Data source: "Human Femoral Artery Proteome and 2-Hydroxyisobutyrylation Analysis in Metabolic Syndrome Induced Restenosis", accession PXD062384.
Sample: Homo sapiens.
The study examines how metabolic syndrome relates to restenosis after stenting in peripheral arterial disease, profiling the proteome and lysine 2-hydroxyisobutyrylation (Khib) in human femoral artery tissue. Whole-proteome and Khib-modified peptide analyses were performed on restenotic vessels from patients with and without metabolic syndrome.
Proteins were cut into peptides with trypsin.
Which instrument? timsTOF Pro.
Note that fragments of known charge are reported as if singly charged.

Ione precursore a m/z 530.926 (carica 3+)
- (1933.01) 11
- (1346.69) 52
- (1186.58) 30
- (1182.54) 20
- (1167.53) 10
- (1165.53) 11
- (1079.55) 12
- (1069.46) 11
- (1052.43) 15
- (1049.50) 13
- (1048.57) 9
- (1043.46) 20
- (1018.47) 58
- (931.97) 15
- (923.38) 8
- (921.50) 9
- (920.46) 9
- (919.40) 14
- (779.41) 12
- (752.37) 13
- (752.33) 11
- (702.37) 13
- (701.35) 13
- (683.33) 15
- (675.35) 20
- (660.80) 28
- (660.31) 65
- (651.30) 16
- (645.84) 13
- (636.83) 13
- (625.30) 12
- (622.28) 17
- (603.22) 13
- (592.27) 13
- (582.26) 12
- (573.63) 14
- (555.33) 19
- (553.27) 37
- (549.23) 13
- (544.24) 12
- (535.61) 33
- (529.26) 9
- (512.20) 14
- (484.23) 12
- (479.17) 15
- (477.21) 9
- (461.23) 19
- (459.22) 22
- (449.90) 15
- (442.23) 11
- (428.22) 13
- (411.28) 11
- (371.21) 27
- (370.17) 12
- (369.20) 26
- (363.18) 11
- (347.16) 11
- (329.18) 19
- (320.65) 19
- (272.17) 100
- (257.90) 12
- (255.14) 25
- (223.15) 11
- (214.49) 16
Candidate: HLQTGENHTSVDPR, probable, 90%
Share of listed intensity explained: 33%
Cleavages seen: 4 of 13
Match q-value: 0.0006
Source protein: Pre-mRNA-processing factor 6 (PRPF6, O94906)
Location: 190-203
Taxon: Homo sapiens
What each peak is: 223.15 (a2), 255.14 (y2-NH3), 272.17 (y2), 370.17 (y3-NH3), 459.22 (b8(2+)), 544.24 (b10-H2O(2+)), 553.27 (b10(2+)), 651.30 (b12-H2O(2+)), 660.31 (b12(2+)), 1018.47 (b9), 1186.58 (b11-H2O)